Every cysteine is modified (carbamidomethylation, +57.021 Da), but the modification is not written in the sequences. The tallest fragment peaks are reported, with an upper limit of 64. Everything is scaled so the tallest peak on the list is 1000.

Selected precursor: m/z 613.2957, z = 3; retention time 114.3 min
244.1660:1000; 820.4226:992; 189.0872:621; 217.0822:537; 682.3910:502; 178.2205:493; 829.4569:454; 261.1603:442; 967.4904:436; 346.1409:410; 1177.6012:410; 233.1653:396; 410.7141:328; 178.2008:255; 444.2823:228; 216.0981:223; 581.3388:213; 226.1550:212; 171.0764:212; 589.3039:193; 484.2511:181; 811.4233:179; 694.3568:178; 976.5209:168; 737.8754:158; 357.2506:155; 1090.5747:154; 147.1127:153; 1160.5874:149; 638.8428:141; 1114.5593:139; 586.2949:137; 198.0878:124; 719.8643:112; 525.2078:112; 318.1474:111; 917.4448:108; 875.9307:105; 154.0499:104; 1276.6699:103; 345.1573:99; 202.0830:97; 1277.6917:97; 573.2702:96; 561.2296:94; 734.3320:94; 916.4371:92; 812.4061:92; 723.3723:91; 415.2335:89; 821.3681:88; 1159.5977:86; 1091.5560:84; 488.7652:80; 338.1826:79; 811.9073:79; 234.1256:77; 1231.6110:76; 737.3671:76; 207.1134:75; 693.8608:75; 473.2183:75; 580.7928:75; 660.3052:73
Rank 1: SEFSQ(-nh3)VSNFFTHSLPK
P(correct): 75%
Other contenders: something else, probability 25%
Precursor neutral mass: 1836.865 Da
Assignments: y(2) 244.17 | a(2) 189.09 | b(2) 217.08 | y(6) 682.39 | y(7) 829.46 | b(3)-H2O 346.14 | y(10) 1177.60 | y(4) 444.28 | y(5) 581.34 | y(2)-H2O 226.16 | y(10)(2+) 589.30 | y(12)(2+) 694.36 | y(8) 976.52 | y(13)(2+) 737.88 | y(3) 357.25 | y(9) 1090.57 | y(1) 147.11 | y(10)-NH3 1160.59 | y(11)(2+) 638.84 | y(15)(2+) 875.93 | y(11) 1276.67 | SN internal 202.08 | y(7)(2+) 415.23 | y(10)-H2O 1159.60 | y(8)(2+) 488.77 | HSL internal 338.18 | FTHS internal 473.22 | y(10)-NH3(2+) 580.79

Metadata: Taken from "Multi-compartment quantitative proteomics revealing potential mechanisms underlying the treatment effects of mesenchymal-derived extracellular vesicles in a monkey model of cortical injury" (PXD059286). The biological material was derived from Macaca mulatta. Sample details: material: depleted plasma; health: cortical injury of primary motor cortex; time: 14 days after injury (before second infusion). Cleaved with trypsin. Fragmentation by HCD; spectra measured on Orbitrap Fusion Lumos.